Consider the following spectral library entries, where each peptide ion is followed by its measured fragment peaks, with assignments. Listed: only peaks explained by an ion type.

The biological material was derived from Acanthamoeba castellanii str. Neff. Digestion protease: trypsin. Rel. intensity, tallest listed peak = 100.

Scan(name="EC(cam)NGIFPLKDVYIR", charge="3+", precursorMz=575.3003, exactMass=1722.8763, peaks=[(102.056,4.8,"a1"),(120.081,18.3,"imm F"),(133.043,2.8,"imm C(cam)"),(136.076,2.1,"imm Y"),(143.118,2.3,"int. GI-CO"),(171.113,1.9,"int. GI"),(172.072,7.0,"int. NG"),(175.119,7.0,"y1"),(183.150,6.3,"int. PL-CO"),(211.144,3.7,"int. PL"),(245.129,3.1,"int. FP"),(272.070,9.6,"b2-H2O"),(285.156,10.5,"int. NGI"),(288.204,1.9,"y2"),(290.081,2.8,"b2"),(339.240,2.3,"int. PLK"),(386.113,3.9,"b3-H2O"),(443.135,14.9,"b4-H2O"),(451.268,7.1,"y3"),(453.774,2.3,"y7++"),(454.269,3.2,"int. PLKD"),(550.336,12.3,"y4"),(566.835,2.0,"y9-H2O++"),(665.363,24.5,"y5"),(776.427,1.6,"y6-NH3"),(793.457,28.6,"y6"),(906.543,13.2,"y7"),(1003.595,100.0,"y8"),(1150.665,68.2,"y9"),(1320.767,18.8,"y11"),(1417.786,13.7,"y12-NH3"),(1434.812,20.9,"y12"),(1577.818,2.6,"y13-NH3")])
Chance of being right: 0.99